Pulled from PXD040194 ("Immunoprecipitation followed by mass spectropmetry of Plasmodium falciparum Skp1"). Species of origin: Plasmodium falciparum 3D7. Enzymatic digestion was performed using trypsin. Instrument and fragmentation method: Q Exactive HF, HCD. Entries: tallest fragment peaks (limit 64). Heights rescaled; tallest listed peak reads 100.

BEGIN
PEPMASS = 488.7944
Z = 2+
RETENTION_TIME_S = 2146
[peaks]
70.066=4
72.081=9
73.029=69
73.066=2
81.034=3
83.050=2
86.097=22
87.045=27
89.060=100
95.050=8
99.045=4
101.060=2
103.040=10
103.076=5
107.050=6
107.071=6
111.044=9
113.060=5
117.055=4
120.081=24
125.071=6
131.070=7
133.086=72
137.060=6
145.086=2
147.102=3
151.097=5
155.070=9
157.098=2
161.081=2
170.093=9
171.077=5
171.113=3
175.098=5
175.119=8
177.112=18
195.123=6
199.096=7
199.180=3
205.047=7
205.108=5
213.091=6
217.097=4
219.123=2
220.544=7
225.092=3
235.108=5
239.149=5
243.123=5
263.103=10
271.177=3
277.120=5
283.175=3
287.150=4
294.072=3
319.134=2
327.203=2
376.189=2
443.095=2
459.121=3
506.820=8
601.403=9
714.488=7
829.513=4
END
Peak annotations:
m/z 175.119: y1
m/z 601.403: y5
m/z 714.488: y6
m/z 829.513: y7
m/z 263.103: b2
m/z 376.189: b3
m/z 271.177: y2-NH3
m/z 235.108: a2
m/z 72.081: immonium V
m/z 86.097: immonium L/I
m/z 120.081: immonium F
ID: FDLITVLR, 0.95
Mods: none | Formula: C46H77N11O12 | Error: -1.1 ppm | Explained intensity: 17% | Observed mass: 975.574 Da